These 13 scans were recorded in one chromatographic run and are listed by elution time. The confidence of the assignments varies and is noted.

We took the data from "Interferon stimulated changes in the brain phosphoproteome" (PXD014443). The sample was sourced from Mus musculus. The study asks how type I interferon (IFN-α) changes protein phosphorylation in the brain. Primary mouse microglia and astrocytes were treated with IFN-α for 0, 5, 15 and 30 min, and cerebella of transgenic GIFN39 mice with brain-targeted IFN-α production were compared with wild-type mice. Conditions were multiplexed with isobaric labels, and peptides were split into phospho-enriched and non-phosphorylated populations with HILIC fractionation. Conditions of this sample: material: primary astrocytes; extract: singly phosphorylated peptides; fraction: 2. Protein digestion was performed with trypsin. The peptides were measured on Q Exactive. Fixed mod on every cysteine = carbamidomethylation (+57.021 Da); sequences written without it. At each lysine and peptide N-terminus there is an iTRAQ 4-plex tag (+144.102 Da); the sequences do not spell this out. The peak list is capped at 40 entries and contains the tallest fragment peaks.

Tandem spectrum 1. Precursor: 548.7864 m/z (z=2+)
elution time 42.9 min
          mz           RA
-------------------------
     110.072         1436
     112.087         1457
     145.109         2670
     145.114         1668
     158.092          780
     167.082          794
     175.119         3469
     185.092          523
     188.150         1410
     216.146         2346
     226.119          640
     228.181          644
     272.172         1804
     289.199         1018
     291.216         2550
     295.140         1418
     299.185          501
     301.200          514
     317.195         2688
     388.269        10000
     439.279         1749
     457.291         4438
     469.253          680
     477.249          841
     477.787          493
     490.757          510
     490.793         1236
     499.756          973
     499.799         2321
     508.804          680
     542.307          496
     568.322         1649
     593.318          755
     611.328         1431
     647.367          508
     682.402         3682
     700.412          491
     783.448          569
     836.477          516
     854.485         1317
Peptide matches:
1) ATPQS(+79.97)PK | secure, 99%
Formula: C39[13C]6H78N11[15N]2O16P; Theoretical neutral mass: 1095.5569 Da; Precursor mass error: +1.2 ppm; Residues the ladder does not order: P3-Q4
Fragment annotation:
291.216,y1 +K
388.269,y2 +P
216.146,b1 +A
317.195,b2 +T
542.307,b4 +PQ
457.291,y3-H3PO4
682.402,y5-H3PO4
783.448,y6-H3PO4
299.185,b2-H2O
611.328,b5-H3PO4
188.150,a1
289.199,a2
499.799,p-H3PO4^2
226.119,internal PQ
145.109,whole tag

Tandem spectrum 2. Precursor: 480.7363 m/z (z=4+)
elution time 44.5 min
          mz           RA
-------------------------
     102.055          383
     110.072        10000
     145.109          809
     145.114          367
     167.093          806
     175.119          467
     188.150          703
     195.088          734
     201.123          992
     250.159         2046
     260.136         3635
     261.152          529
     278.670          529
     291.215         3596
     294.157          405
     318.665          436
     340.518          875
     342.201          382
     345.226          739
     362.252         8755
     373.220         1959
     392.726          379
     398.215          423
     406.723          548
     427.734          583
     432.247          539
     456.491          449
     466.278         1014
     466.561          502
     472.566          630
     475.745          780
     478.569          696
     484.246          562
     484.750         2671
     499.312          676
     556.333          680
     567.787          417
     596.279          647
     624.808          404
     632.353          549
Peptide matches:
1) DIPGRESS(+79.97)PSNGHAK | favoured, 80%
2) DIPGRES(+79.97)SPSNGHAK | outside chance, 15%
The doubt is over which residue is modified.
Fragment annotation (first sequence):
291.215,y1 +K
362.252,y2 +A
499.312,y3 +H
250.159,y3^2
556.333,y4 +G
278.670,y4^2
427.734,y7^2 +PSN
260.136,b1 +D
373.220,b2 +I
342.201,b5^2 +PGR
406.723,b6^2 +E
484.750,b8-H3PO4^2
345.226,a2
167.093,internal GH-CO
195.088,internal GH
102.055,imm E
110.072,imm H
145.109,whole tag

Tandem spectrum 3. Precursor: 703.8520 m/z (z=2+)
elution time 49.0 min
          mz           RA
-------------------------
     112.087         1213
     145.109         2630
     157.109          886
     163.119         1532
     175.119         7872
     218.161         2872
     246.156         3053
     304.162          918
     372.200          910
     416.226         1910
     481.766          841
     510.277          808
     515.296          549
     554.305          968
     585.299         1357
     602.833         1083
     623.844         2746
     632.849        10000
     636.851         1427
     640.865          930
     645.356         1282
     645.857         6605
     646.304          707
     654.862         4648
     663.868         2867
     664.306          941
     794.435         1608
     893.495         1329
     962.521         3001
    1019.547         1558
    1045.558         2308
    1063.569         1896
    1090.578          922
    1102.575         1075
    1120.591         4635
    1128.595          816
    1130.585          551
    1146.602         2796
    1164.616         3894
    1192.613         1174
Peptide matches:
1) TTS(+79.97)VSKMER | secure, 98%
Formula: C49[13C]6H100N15[15N]2O21PS; Theoretical neutral mass: 1405.6880 Da; Precursor mass error: +1.0 ppm; Residues the ladder does not order: T2-S3, S5-M7
Fragment annotation:
175.119,y1 +R
304.162,y2 +E
794.435,y5 +SKM
893.495,y6 +V
246.156,b1 +T
157.109,y1-H2O
962.521,y7-H3PO4
481.766,y7-H3PO4^2
1063.569,y8-H3PO4
416.226,b3-H3PO4
515.296,b4-H3PO4
218.161,a1
654.862,p-H3PO4^2
112.087,imm R-NH3
145.109,whole tag

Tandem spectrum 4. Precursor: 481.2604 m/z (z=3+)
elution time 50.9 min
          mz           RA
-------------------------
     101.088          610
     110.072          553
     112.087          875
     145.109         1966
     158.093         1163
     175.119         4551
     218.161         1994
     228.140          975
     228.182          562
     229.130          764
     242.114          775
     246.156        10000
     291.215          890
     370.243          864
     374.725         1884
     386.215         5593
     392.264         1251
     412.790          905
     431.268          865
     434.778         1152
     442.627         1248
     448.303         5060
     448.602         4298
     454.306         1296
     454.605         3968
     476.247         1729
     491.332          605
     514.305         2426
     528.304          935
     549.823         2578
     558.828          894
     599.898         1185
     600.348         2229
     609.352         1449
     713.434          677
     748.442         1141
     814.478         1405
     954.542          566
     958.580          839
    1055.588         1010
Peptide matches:
1) TAS(+79.97)PLKTEAR | probable, 90%
2) T(+79.97)ASPLKTEAR | outside chance, 5%
The doubt is over which residue is modified.
Formula: C53[13C]6H105N16[15N]2O21P; Theoretical neutral mass: 1440.7581 Da; Precursor mass error: +0.9 ppm; Residues the ladder does not order: A2-S3, T7-A9
Fragment annotation (first sequence):
175.119,y1 +R
476.247,y4 +TEA
748.442,y5 +K
374.725,y5^2
431.268,y6^2 +L
958.580,y7 +P
246.156,b1 +T
158.093,y1-NH3
229.130,y2-NH3
514.305,y8-H3PO4^2
386.215,b3-H3PO4
434.778,b6-H3PO4^2
549.823,b8-H3PO4^2
218.161,a1
448.602,p-H3PO4^3
713.434,internal PLKTE
112.087,imm R-NH3
145.109,whole tag

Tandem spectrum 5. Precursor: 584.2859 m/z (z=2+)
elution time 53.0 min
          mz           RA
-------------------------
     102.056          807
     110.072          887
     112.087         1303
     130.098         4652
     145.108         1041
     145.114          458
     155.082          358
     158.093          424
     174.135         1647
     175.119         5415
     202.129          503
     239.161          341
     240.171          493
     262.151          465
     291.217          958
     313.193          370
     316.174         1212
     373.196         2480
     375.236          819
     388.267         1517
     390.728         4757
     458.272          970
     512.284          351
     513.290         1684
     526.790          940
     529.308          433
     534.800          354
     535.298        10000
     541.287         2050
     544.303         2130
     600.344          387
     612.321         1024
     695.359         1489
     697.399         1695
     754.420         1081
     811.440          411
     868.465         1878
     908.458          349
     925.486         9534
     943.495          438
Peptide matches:
1) GGGGPAAT(+79.97)LSR | secure, 98%
Formula: C42[13C]3H79N15[15N]O18P; Theoretical neutral mass: 1166.5567 Da; Precursor mass error: +0.5 ppm; Residues the ladder does not order: P5-A6
Fragment annotation:
175.119,y1 +R
262.151,y2 +S
375.236,y3 +L
202.129,b1 +G
316.174,b3 +GG
373.196,b4 +G
541.287,b6 +PA
612.321,b7 +A
158.093,y1-NH3
458.272,y4-H3PO4
529.308,y5-H3PO4
600.344,y6-H3PO4
697.399,y7-H3PO4
754.420,y8-H3PO4
811.440,y9-H3PO4
868.465,y10-H3PO4
695.359,b8-H3PO4
174.135,a1
513.290,a6
535.298,p-H3PO4^2
155.082,internal GP
112.087,imm R-NH3
145.108,whole tag

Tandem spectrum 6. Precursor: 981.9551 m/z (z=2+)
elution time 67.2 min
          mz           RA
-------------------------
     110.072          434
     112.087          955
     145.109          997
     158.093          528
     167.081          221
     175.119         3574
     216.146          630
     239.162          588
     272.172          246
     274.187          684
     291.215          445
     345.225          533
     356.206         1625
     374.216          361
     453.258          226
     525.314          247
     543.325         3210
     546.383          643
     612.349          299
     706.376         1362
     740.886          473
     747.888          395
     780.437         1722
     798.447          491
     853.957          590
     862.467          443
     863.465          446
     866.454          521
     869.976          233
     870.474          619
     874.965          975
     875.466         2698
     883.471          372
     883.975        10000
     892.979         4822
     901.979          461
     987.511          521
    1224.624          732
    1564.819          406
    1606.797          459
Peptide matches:
1) AAS(+79.97)PYSQRPAS(+79.97)PTAVR | probable, 95%
Formula: C75[13C]3H129N24[15N]O30P2; Theoretical neutral mass: 1961.8883 Da; Precursor mass error: +3.7 ppm; Residues the ladder does not order: A2-S11, P12-T13
Fragment annotation:
175.119,y1 +R
274.187,y2 +V
345.225,y3 +A
543.325,y5 +PT
216.146,b1 +A
158.093,y1-NH3
525.314,y5-H2O
612.349,y6-H3PO4
780.437,y8-H3PO4
706.376,y13-H3PO4^2
356.206,b3-H3PO4
453.258,b4-H3PO4
987.511,b8-H3PO4
112.087,imm R-NH3
145.109,whole tag

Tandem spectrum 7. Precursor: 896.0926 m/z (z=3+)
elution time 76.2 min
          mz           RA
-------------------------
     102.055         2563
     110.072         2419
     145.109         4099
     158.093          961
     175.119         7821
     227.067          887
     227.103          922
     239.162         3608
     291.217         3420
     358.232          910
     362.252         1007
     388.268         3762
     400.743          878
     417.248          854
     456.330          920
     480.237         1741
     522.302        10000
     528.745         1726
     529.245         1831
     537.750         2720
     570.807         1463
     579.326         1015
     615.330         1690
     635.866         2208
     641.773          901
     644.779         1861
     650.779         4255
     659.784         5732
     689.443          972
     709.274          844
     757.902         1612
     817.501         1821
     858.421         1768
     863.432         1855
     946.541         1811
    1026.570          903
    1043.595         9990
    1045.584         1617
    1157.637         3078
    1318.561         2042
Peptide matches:
1) GRTSS(+79.97)TNEDEDLNPEQKIER | uncertain, 40%
2) GRTS(+79.97)STNEDEDLNPEQKIER | outside chance, 25%
3) GRT(+79.97)SSTNEDEDLNPEQKIER | outside chance, 20%
4) GRTSST(+79.97)NEDEDLNPEQKIER | outside chance, 10%
The doubt is over which residue is modified.
Fragment annotation (first sequence):
175.119,y1 +R
417.248,y3 +IE
689.443,y4 +K
817.501,y5 +Q
946.541,y6 +E
1043.595,y7 +P
522.302,y7^2
1157.637,y8 +N
579.326,y8^2
635.866,y9^2 +L
757.902,y11^2 +ED
358.232,b2 +GR
158.093,y1-NH3
400.743,y5-NH3^2
1026.570,y7-NH3
570.807,y8-NH3^2
615.330,b5-H3PO4
480.237,b8-H3PO4^2
537.750,b9-H3PO4^2
1318.561,b11-H3PO4
659.784,b11-H3PO4^2
863.432,p-H3PO4^3
227.103,internal PE
102.055,imm E
145.109,whole tag

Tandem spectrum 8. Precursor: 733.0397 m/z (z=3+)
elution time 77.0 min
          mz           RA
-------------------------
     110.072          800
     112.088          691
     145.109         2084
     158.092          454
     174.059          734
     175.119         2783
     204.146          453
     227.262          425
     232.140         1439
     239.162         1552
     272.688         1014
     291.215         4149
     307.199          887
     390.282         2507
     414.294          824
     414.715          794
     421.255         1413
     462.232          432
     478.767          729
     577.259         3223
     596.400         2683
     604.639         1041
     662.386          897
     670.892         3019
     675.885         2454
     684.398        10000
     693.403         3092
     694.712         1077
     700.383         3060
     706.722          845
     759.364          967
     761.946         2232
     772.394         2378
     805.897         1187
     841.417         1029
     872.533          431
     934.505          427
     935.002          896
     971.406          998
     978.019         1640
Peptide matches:
1) STEDLS(+79.97)PQRSGPTGAVVK | probable, 90%
Formula: C84[13C]6H154N25[15N]2O34P; Theoretical neutral mass: 2196.1031 Da; Precursor mass error: -2.7 ppm; Residues the ladder does not order: T2-E3, L5-S6, P7-S10, G11-V16
Fragment annotation:
291.215,y1 +K
390.282,y2 +V
872.533,y8
670.892,y12^2
232.140,b1 +S
462.232,b3 +TE
577.259,b4 +D
662.386,y12-NH3^2
761.946,y14-H3PO4^2
934.505,y17-H3PO4^2
759.364,b6-H3PO4
805.897,b15-H3PO4^2
204.146,a1
700.383,p-H3PO4^3
112.088,imm R-NH3
145.109,whole tag
935.002,y17-H3PO4^2 isotope

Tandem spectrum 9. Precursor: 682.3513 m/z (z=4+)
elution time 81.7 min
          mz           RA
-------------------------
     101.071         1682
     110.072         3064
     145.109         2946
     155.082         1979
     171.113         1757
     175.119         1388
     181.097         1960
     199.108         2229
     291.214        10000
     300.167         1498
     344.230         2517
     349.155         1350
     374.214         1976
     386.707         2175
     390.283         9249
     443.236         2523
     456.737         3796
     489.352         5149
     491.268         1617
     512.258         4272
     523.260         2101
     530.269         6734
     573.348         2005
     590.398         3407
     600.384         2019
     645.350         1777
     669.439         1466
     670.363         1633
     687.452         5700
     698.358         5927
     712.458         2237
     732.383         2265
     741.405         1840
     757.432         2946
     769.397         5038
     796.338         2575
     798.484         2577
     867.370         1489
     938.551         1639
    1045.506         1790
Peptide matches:
1) TQSS(+79.97)PAAPGSMKSPTDQPTVVK | uncertain, 50%
2) TQS(+79.97)SPAAPGSMKSPTDQPTVVK | uncertain, 40%
The doubt is over which residue is modified.
Fragment annotation (first sequence):
291.214,y1 +K
390.283,y2 +V
489.352,y3 +V
590.398,y4 +T
687.452,y5 +P
344.230,y5^2
374.214,b2 +TQ
796.338,b6
867.370,b7 +A
669.439,y5-H2O
798.484,y6-NH3
443.236,b3-H2O
530.269,b4-H3PO4
698.358,b6-H3PO4
769.397,b7-H3PO4
155.082,internal PG
171.113,internal PT-CO
181.097,internal PT-H2O
199.108,internal PT
645.350,internal PGSMK
732.383,internal PGSMKS
101.071,imm Q
145.109,whole tag

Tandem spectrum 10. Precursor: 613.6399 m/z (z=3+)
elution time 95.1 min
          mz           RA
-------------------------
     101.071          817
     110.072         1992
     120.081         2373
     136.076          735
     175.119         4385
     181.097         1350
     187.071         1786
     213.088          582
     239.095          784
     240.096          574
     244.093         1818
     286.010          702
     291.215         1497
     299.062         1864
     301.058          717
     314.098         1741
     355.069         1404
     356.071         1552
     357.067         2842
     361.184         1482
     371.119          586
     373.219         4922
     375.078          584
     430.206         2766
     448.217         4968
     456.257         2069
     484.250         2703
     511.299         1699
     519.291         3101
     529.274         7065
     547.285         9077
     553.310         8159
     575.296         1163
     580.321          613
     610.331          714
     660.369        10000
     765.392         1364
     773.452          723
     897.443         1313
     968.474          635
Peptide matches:
1) TDSVIIADQTPT(+79.97)PTR | secure, 98%
Formula: C72[13C]3H128N20[15N]O30P; Theoretical neutral mass: 1837.8945 Da; Precursor mass error: +1.9 ppm; Residues the ladder does not order: T1-D2, A7-T12, P13-T14
Fragment annotation:
175.119,y1 +R
373.219,y3 +PT
361.184,b2 +TD
448.217,b3 +S
547.285,b4 +V
660.369,b5 +I
773.452,b6 +I
456.257,y4-H3PO4
553.310,y5-H3PO4
897.443,y8-H3PO4
968.474,y9-H3PO4
430.206,b3-H2O
529.274,b4-H2O
519.291,a4
187.071,internal AD
244.093,internal DQ
101.071,imm Q

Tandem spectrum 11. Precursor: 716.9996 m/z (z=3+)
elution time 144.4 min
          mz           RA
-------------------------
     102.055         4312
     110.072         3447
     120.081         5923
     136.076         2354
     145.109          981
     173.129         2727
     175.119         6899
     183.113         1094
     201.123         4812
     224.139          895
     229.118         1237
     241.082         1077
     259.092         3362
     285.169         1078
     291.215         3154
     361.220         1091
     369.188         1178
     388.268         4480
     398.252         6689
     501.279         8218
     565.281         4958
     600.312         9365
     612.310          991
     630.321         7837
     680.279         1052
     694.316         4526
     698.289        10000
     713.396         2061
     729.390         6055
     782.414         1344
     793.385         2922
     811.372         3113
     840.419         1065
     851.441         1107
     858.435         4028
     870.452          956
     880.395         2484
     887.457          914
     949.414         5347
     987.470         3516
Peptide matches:
1) AS(+79.97)LSDLSSLEEVEGM(+15.99)SVR | secure, 98%
Formula: C82[13C]3H146N22[15N]O37PS; Theoretical neutral mass: 2147.9779 Da; Precursor mass error: -0.4 ppm; Residues the ladder does not order: A1-D5, S7-E11, G14-M15, S16-V17
Fragment annotation:
175.119,y1 +R
361.220,y3 +SV
565.281,y5 +GM(+15.99)
694.316,y6 +E
793.385,y7 +V
698.289,b5
811.372,b6 +L
501.279,y5-CH4SO
630.321,y6-CH4SO
729.390,y7-CH4SO
858.435,y8-CH4SO
987.470,y9-CH4SO
285.169,b2-H3PO4
398.252,b3-H3PO4
600.312,b5-H3PO4
680.279,b5-H2O
713.396,b6-H3PO4
880.395,b7-H2O
887.457,b8-H3PO4
173.129,internal LS-CO
183.113,internal LS-H2O
201.123,internal LS
229.118,internal DL
241.082,internal EE-H2O
259.092,internal EE
102.055,imm E
145.109,whole tag

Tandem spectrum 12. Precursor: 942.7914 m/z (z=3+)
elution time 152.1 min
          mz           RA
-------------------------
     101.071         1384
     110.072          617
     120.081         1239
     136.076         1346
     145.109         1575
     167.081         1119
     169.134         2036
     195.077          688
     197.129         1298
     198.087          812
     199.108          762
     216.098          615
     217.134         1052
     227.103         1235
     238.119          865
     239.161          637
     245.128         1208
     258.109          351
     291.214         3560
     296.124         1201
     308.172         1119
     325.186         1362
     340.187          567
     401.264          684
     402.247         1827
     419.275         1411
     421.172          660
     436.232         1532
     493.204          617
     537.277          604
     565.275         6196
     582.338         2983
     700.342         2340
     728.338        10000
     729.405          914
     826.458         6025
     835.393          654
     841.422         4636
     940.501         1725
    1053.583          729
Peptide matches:
1) YQEYIPVQSGAS(+79.97)PELNPFYQK | favoured, 75%
2) YQEYIPVQS(+79.97)GASPELNPFYQK | outside chance, 20%
The doubt is over which residue is modified.
Fragment annotation (first sequence):
291.214,y1 +K
419.275,y2 +Q
582.338,y3 +Y
729.405,y4 +F
826.458,y5 +P
940.501,y6 +N
1053.583,y7 +L
308.172,b1 +Y
436.232,b2 +Q
565.275,b3 +E
728.338,b4 +Y
841.422,b5 +I
401.264,y2-H2O
402.247,y2-NH3
537.277,a3
700.342,a4
169.134,internal PV-CO
197.129,internal PV
198.087,internal QS-H2O
199.108,internal PE-CO
216.098,internal QS
217.134,internal PF-CO
227.103,internal PE
245.128,internal PF
258.109,internal QE
325.186,internal PVQ
340.187,internal PEL
421.172,internal QEY
101.071,imm Q
120.081,imm F
136.076,imm Y
145.109,whole tag

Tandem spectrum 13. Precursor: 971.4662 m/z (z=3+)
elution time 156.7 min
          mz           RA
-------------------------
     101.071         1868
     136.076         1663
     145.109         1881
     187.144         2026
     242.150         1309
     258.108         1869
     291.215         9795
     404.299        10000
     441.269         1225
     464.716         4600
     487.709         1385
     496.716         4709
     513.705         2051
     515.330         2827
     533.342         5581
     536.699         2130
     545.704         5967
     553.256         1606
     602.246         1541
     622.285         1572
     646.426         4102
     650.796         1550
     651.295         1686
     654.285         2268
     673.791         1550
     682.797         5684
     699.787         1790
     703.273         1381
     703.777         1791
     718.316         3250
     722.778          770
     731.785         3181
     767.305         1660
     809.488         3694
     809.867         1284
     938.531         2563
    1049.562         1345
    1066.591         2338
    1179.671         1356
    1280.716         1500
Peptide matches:
1) ARS(+79.97)M(+15.99)DSSDLSDGAVTLQEYLELK | uncertain, 50%
2) ARSM(+15.99)DSS(+79.97)DLSDGAVTLQEYLELK | outside chance, 25%
3) ARSM(+15.99)DS(+79.97)SDLSDGAVTLQEYLELK | outside chance, 20%
The doubt is over which residue is modified.
Fragment annotation (first sequence):
291.215,y1 +K
404.299,y2 +L
533.342,y3 +E
646.426,y4 +L
809.488,y5 +Y
938.531,y6 +E
1066.591,y7 +Q
1179.671,y8 +L
1280.716,y9 +T
545.704,b8^2
602.246,b9^2 +L
703.273,b11^2 +SD
731.785,b12^2 +G
767.305,b13^2 +A
515.330,y3-H2O
1049.562,y7-NH3
441.269,b3-H3PO4
622.285,b4-CH4SO
496.716,b8-H3PO4^2
536.699,b8-H2O^2
553.256,b9-H3PO4^2
654.285,b11-H3PO4^2
682.797,b12-H3PO4^2
722.778,b12-H2O^2
718.316,b13-H3PO4^2
242.150,internal LQ
258.108,internal QE
101.071,imm Q
136.076,imm Y
145.109,whole tag
703.777,b11^2 isotope